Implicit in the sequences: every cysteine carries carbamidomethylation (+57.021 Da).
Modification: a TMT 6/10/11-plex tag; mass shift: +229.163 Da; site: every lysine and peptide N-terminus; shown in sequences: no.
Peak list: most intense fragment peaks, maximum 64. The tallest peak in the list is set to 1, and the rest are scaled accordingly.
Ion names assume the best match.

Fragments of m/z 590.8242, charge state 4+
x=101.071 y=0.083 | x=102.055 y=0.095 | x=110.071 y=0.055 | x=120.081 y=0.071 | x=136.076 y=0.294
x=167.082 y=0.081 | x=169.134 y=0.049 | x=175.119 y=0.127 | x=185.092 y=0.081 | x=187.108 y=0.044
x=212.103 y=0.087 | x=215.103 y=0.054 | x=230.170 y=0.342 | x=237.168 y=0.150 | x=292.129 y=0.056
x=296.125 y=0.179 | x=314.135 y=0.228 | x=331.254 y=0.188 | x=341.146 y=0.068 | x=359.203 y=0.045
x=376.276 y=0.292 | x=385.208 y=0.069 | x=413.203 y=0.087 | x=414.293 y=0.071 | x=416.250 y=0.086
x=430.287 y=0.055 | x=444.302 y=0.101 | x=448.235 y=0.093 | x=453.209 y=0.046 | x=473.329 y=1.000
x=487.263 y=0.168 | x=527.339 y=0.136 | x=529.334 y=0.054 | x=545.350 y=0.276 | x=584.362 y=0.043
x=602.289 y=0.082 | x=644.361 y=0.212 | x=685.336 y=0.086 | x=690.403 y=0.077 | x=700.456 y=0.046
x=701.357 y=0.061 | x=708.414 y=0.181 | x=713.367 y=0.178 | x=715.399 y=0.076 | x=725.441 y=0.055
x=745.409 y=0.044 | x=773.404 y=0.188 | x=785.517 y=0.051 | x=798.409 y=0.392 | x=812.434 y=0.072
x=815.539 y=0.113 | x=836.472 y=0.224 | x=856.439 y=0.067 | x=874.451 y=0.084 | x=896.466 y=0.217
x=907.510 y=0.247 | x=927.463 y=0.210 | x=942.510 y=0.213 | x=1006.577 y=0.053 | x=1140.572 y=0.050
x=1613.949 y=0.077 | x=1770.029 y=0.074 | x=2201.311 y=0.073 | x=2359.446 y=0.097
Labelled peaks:
  101.071 Q immonium
  102.055 E immonium
  136.076 Y immonium
  230.170 intact tag
  237.168 y(2)++
  296.125 PSE-H2O internal
  314.135 PSE internal
  341.146 PNE internal
  376.276 y(1)
  413.203 VPSE internal
  444.302 b(2)
  473.329 y(2)
  527.339 b(3)-H2O
  545.350 b(3)
  584.362 y(3)-H2O
  690.403 b(4)-H2O
  708.414 b(4)
  836.472 b(5)
  907.510 b(6)
  942.510 y(6)
  1006.577 b(7)
Hits:
1. TITYQAVPSEVPNEEPK (99%)
Modified residues: only the fixed ones
Molecular formula: C100[13C]8H172N22[15N]2O34
Calculated mass: 2359.2677 Da
Share of listed intensity explained: 51%
Bond coverage: 9 of 16
Source protein: Eukaryotic translation initiation factor 2A (EIF2A, Q9BY44)
Position in protein: 425-441
Organism: Homo sapiens
Residues the ladder does not order: T1-I2, P8-V11, P12-E15

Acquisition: In terms of species, the sample is from Homo sapiens. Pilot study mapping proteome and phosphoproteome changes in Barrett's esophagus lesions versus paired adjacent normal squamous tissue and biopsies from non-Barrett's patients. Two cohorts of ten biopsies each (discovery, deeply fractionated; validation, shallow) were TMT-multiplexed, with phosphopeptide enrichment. Sample details: material: esophageal biopsy; multiplexed: Barrett's esophagus, paired adjacent normal and non-Barrett's control biopsies. Cleaved with trypsin. Acquisition was done on Q Exactive HF-X. Where isotope peaks gave a fragment's charge, it was converted to its singly charged m/z.